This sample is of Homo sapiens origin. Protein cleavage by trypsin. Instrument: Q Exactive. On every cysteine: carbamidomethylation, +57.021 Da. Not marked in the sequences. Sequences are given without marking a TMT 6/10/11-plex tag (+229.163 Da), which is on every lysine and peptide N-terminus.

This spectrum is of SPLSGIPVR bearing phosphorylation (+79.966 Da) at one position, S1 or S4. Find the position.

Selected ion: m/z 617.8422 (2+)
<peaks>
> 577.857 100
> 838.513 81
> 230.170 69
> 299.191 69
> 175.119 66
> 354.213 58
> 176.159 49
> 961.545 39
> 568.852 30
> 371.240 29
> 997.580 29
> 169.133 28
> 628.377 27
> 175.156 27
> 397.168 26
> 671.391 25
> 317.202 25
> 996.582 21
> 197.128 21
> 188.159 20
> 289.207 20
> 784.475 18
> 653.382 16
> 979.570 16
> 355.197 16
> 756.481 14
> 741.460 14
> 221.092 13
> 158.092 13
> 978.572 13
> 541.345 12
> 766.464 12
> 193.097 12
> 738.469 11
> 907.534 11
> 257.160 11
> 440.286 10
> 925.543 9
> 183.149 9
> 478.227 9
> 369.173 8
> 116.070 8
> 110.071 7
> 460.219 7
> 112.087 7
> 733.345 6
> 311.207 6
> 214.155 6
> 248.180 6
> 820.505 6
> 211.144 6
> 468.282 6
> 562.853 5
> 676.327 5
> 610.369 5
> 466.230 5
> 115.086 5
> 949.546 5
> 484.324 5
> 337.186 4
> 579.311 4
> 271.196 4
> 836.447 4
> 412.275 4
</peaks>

The modification is on S1: S(+79.97)PLSGIPVR. The site that agrees with b1 at 397.168, y6 at 628.377 and y8 at 838.513 is S1 and not S4.

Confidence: 0.99
Peaks accounted for: {"112.087": "imm. R-17", "158.092": "y1-17", "175.119": "y1", "230.170": "whole tag", "257.160": "y2-17", "354.213": "y3-17", "355.197": "internal-PLSG", "369.173": "a1", "371.240": "y3", "397.168": "b1", "466.230": "a2", "468.282": "internal-PLSGI", "484.324": "y4", "541.345": "y5", "568.852": "p-98^2", "579.311": "a3", "610.369": "y6-18", "628.377": "y6", "653.382": "b5-98", "676.327": "b4-18", "733.345": "b5-18", "741.460": "y7", "766.464": "b6-98", "820.505": "y8-18", "838.513": "y8"}